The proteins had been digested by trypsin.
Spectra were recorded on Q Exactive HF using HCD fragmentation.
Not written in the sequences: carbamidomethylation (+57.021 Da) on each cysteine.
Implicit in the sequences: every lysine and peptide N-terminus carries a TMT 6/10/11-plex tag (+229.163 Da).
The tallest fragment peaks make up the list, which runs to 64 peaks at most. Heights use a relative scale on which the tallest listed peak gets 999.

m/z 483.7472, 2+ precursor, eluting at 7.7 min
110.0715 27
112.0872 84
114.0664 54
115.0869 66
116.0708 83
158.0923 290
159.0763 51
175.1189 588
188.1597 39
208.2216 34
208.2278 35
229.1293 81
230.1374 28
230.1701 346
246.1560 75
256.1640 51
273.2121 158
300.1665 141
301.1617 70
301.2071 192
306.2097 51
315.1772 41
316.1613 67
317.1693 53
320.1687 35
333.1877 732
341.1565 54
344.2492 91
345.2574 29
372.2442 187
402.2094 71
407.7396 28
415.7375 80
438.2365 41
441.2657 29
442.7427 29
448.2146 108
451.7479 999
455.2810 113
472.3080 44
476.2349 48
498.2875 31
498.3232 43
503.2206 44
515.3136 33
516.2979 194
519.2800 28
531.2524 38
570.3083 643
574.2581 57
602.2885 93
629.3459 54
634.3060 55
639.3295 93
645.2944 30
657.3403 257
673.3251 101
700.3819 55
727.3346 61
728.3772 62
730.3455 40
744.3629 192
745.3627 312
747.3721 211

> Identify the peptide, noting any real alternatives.
AAM(ox)DSAR - 99%

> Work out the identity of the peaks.
y1 175.1189; y2 246.1560; y3 333.1877; y4 448.2146; b1 301.2071; b2 372.2442; b3 519.2800; b4 634.3060; y1-NH3 158.0923; y2-NH3 229.1293; y3-H2O 315.1772; y3-NH3 316.1613; y5-CH4SO 531.2524; y6-CH4SO 602.2885; b3-CH4SO 455.2810; b4-CH4SO 570.3083; b5-CH4SO 657.3403; b6-CH4SO 728.3772; a1 273.2121; a2 344.2492; precursor-CH4SO++ 451.7479; imm R-NH3 112.0872; tag ion 230.1701